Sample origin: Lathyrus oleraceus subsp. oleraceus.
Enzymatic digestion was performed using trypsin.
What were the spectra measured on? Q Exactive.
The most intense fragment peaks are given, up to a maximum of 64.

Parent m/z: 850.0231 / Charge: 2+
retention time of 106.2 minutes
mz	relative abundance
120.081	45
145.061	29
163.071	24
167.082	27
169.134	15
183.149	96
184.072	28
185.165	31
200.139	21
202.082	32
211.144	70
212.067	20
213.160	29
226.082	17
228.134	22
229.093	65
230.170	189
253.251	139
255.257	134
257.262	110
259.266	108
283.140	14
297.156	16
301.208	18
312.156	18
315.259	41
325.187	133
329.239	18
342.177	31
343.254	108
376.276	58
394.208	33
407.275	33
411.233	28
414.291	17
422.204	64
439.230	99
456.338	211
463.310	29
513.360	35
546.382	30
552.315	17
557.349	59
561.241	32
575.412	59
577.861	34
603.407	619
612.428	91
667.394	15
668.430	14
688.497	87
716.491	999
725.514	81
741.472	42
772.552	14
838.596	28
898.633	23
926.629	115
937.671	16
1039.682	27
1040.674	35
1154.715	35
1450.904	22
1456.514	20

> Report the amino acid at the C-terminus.
G = glycine.

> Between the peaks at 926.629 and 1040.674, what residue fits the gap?
Peak-to-peak difference 114.045; matches asparagine (N), residue mass 114.043.

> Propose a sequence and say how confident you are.
(tmt)-LIFIPINNIIVGSG - 0.99

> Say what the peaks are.
163.071 -> y2 | 343.254 -> b1 | 456.338 -> b2 | 603.407 -> b3 | 716.491 -> b4 | 926.629 -> b6 | 1040.674 -> b7 | 1154.715 -> b8 | 145.061 -> y2-18 | 202.082 -> y3-18 | 315.259 -> a1 | 575.412 -> a3 | 688.497 -> a4 | 898.633 -> a6 | 183.149 -> internal IP-28 | 185.165 -> internal IV-28 | 200.139 -> internal IN-28 | 211.144 -> internal IP | 213.160 -> internal IV | 228.134 -> internal IN | 229.093 -> internal NN | 325.187 -> internal PIN | 342.177 -> internal INN | 439.230 -> internal PINN | 552.315 -> internal PINNI | 120.081 -> F immonium | 230.170 -> intact tag

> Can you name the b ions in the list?
b1, b2, b3, b4, b6, b7 and b8.

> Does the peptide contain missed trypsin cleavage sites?
None.

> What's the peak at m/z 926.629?
The annotation at m/z 926.629 is b6, which stands for the first 6 residues (LIFIPI), charge 1+.